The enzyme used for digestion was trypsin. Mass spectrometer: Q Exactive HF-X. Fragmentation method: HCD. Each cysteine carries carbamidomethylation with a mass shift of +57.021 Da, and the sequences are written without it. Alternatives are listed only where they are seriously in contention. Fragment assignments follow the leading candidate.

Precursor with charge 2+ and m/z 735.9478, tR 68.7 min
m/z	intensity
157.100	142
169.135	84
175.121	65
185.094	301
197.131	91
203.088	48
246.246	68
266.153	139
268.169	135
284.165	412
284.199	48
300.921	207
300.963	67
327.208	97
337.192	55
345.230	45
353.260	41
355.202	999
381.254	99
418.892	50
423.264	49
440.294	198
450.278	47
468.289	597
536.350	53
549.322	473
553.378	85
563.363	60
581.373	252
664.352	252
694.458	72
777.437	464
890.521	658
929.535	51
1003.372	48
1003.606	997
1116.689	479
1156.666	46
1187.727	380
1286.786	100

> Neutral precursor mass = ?
The m/z less the proton mass (1.00728), all multiplied by 2, is 1469.881 Da.

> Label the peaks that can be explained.
  175.121 y1
  345.230 y3
  549.322 y5
  664.352 y6
  777.437 y7
  890.521 y8
  1003.606 y9
  1116.689 y10
  1187.727 y11
  185.094 b2
  284.165 b3
  355.202 b4
  468.289 b5
  581.373 b6
  694.458 b7
  266.153 b3-H2O
  337.192 b4-H2O
  450.278 b5-H2O
  563.363 b6-H2O
  157.100 a2
  327.208 a4
  440.294 a5
  553.378 a6
  169.135 PV-CO internal
  197.131 PV internal
  268.169 PVA internal
  284.199 VAI internal
  381.254 PVAI internal

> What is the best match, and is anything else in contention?
SPVAIIILDGFGLR
Probability: 99%

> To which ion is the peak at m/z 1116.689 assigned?
What appears at m/z 1116.689 is y10, namely the last 10 residues (IIILDGFGLR), charge 1+.

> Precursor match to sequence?
The m/z should be 735.9376 in theory, so the error is +13.9 ppm.

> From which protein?
2,3-bisphosphoglycerate-independent phosphoglycerate mutase (gpmI, A0A2R7ZYQ7, Carnobacterium divergens), residues 4 to 17 (not unique: other genes encoding it, 3).

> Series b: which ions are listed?
b2, b3, b4, b5, b6 and b7.